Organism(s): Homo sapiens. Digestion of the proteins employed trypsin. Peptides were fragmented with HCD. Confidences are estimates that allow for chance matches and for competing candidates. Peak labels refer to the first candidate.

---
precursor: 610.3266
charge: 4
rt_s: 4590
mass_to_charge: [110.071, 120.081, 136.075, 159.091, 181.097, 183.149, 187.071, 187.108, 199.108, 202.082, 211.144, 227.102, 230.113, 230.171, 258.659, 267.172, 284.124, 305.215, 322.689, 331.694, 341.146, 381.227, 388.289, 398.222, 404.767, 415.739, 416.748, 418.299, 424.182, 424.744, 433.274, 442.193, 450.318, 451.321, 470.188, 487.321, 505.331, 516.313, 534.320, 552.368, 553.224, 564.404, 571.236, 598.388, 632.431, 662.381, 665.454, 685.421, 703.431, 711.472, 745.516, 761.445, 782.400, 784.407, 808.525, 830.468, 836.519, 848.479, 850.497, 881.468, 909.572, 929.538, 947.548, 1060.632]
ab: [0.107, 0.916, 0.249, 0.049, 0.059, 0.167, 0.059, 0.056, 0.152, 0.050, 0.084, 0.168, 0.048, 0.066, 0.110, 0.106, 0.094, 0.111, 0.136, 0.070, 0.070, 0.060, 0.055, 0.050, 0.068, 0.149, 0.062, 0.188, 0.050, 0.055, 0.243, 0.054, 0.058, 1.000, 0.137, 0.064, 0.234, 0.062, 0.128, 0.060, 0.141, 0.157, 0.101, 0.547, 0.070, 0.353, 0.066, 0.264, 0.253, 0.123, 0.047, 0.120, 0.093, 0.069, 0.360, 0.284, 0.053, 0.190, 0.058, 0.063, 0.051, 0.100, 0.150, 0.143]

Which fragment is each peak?
y1+: 451.321
immonium F: 120.081
b4-H2O+: 685.421
b4+: 703.431
immonium Y: 136.075
b2+: 505.331
b1+: 418.299
y2+: 564.404
tag ion: 305.215
y3+: 665.454
b2-H2O+: 487.321
b5+: 850.497
y5+: 836.519

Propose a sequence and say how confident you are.
[TMTpro]-ISPTFADAYSNMGNTLK[TMTpro]
Reliability: 99%